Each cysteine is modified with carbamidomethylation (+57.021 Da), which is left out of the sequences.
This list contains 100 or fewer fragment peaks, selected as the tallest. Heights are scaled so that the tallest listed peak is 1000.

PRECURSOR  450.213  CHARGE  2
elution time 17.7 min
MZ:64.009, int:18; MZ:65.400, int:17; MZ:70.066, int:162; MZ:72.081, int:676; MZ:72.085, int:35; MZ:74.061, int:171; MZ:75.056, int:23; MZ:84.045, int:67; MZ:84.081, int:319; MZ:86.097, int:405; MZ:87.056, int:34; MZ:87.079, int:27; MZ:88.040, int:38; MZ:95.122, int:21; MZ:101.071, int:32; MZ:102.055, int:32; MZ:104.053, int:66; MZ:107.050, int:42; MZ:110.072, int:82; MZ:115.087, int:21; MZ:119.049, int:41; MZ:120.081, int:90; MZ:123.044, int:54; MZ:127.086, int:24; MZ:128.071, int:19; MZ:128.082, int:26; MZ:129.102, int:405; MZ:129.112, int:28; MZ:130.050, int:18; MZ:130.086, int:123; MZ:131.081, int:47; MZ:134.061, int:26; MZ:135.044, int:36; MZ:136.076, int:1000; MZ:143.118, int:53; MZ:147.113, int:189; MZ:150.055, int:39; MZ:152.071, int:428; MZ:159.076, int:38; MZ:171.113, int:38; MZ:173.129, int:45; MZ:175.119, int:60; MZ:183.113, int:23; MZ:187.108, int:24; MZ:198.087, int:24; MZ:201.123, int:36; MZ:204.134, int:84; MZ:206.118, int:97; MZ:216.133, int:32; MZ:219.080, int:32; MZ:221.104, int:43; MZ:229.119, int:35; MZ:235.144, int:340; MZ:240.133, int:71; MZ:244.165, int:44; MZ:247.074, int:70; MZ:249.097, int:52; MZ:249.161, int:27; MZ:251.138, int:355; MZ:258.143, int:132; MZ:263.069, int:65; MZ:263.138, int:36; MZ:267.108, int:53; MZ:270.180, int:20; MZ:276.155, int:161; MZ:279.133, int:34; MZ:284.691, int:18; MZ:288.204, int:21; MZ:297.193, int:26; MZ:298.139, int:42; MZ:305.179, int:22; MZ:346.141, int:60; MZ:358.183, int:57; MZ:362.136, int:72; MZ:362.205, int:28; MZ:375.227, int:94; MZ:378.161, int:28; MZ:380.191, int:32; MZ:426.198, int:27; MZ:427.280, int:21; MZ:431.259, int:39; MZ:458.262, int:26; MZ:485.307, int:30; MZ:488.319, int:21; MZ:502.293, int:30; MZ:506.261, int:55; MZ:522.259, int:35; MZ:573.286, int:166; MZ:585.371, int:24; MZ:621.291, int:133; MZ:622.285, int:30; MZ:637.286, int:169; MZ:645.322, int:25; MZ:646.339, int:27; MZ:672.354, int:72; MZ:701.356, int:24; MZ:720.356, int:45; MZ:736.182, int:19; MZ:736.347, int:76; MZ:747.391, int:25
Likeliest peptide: YVDM(ox)VEK
Estimated probability: 0.99
Modified residues: oxidation on M4
Formula: C39H62N8O14S
Share of listed intensity explained: 50%
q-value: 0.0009
Protein match: Chaperonin GroEL (groL, E6MF26)
Residues: 484-490
Protein's organism: Pseudoramibacter alactolyticus
Peak annotations: V immonium (72.081) | E-H2O immonium (84.045) | K-NH3 immonium (84.081) | D immonium (88.040) | E immonium (102.055) | M immonium (104.053) | y1-H2O (129.102) | y1-NH3 (130.086) | Y immonium (136.076) | y1 (147.113) | a2 (235.144) | y2-H2O (258.143) | b2 (263.138) | y2 (276.155) | int. VDM(ox) (362.136) | y3 (375.227) | b3 (378.161) | y4-CH4SO (458.262) | y4 (522.259) | y5-CH4SO (573.286) | y5 (637.286) | y6-CH4SO (672.354) | y6 (736.347)

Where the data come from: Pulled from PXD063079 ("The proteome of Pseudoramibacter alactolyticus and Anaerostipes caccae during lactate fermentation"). The study's record names Anaerostipes caccae and Pseudoramibacter alactolyticus. Protein digestion was performed with trypsin. Spectra from Q Exactive, fragmentation method HCD.